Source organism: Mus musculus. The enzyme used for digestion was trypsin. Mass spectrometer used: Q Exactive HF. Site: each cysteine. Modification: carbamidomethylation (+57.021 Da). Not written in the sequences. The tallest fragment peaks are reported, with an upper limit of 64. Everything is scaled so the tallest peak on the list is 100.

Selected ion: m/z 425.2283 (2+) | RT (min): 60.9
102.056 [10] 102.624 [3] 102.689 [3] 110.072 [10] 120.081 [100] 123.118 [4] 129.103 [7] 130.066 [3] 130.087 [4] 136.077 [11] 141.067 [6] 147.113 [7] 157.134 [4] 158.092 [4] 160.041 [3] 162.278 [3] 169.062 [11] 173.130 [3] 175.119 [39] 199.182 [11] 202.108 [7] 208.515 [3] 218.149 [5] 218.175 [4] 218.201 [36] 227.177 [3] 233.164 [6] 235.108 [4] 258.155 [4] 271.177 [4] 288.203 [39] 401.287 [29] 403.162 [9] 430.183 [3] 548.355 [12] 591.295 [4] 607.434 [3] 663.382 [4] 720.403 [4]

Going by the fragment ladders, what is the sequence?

Since the precursor at m/z 425.2283 has charge 2+, its neutral mass is 848.442 Da.

The y ions, taken from the C-terminus, build up from water plus a proton (19.018):
y1 175.119: +156.101 = R
y2 288.203: +113.084 = L/I
y3 401.287: +113.084 = L/I
y4 548.355: +147.068 = F
y5 663.382: +115.027 = D
y6 720.403: +57.021 = G
Final y -> MH+: 129.05 = E

EGDFLLR, calculated mass 848.439 Da, is the peptide that was matched. Note that the steps do not separate L from I.

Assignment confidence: firm
Peaks accounted for: y(1) (175.12), y(2) (288.20), y(3) (401.29), y(4) (548.36), y(5) (663.38), y(6) (720.40), y(1)-17 (158.09), y(2)-17 (271.18), b(2)-18 (169.06), a(1) (102.06), int(LL-28) (199.18), int(LL) (227.18), imm(F) (120.08)